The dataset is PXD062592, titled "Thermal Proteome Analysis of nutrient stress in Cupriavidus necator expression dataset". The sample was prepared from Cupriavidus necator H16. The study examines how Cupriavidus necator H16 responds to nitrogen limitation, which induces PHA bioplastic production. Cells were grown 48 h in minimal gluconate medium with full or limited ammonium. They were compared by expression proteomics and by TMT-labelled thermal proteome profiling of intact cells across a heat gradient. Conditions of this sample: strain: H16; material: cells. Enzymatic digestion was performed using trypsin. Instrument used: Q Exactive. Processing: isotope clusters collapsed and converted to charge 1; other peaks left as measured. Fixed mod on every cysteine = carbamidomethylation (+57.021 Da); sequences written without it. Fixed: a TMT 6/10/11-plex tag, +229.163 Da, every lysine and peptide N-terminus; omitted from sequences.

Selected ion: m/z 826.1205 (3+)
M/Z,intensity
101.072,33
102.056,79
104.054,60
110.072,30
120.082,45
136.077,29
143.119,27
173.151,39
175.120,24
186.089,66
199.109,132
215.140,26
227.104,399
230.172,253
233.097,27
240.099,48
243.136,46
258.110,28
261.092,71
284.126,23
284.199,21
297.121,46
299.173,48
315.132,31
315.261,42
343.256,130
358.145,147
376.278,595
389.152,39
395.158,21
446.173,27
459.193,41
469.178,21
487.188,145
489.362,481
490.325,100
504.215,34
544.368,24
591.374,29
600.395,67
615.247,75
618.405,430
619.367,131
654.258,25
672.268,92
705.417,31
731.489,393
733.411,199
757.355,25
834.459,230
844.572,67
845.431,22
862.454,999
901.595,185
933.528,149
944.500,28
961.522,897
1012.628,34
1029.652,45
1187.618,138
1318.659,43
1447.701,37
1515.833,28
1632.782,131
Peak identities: y1 = 376.278, y2 = 489.362, y3 = 618.405, y4 = 731.489, y5 = 844.572, y6 = 901.595, y7 = 1029.652, y11 = 1515.833, b1 = 343.256, b2 = 490.325, b3 = 619.367, b4 = 733.411, b5 = 862.454, b6 = 961.522, b8 = 1187.618, b9 = 1318.659, b10 = 1447.701, b12 = 1632.782, y3-H2O = 600.395, y7-NH3 = 1012.628, b5-NH3 = 845.431, b6-NH3 = 944.500, a1 = 315.261, a3 = 591.374, a4 = 705.417, a5 = 834.459, a6 = 933.528, internal QG = 186.089, internal PE-CO = 199.109, internal LE-CO = 215.140, internal PE = 227.104, internal EM-CO = 233.097, internal EQ-H2O = 240.099, internal LE = 243.136, internal EQ = 258.110, internal EM = 261.092, internal GLL = 284.199, internal EQG-H2O = 297.121, internal QGL = 299.173, internal EQG = 315.132, internal PEM = 358.145, internal MEQ = 389.152, internal MEQG = 446.173, internal PEME = 487.188, internal PEMEQ = 615.247, internal PEMEQG = 672.268, Imm-Q = 101.072, Imm-E = 102.056, Imm-M = 104.054, Imm-F = 120.082, intact tag = 230.172
Candidates:
- LFENEVPEMEQGLLEIK	0.99
Modified residues: only the fixed ones | Error: +2.4 ppm | Bonds covered: 15 of 16 | From protein: Transcription termination/antitermination protein NusA (nusA, Q0K9B8) | Position in protein: 210-226 | Precursor neutral mass: 2475.340 Da | Stretches of unproven order: P7-E8